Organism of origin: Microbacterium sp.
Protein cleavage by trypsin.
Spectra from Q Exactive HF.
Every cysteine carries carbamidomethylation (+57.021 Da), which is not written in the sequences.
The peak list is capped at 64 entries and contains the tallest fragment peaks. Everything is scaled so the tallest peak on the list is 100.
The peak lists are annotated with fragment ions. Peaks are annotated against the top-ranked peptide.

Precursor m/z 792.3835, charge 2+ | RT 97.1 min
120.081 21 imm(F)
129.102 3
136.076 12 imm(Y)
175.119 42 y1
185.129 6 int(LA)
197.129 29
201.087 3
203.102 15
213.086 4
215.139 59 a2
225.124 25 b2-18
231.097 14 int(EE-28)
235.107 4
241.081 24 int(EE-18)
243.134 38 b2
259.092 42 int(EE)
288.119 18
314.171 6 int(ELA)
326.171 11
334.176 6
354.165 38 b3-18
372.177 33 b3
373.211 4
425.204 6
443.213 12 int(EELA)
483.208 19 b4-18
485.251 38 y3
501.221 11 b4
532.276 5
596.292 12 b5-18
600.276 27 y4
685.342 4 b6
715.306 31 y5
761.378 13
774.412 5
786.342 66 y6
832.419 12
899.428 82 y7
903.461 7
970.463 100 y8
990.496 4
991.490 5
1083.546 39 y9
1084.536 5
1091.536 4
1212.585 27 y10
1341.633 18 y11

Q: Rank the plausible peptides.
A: ELEELALADDYFR (high)

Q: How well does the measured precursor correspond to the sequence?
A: A theoretical m/z of 792.3830 puts the error at +0.6 ppm.

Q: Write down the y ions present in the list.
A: y1, y3, y4, y5, y6, y7, y8, y9, y10 and y11.

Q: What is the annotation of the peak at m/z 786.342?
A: It is y6 at m/z 786.342: the last 6 residues (ADDYFR), charge 1+.

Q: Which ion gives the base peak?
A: At m/z 970.463: y8, corresponding to the last 8 residues (ALADDYFR), charge 1+.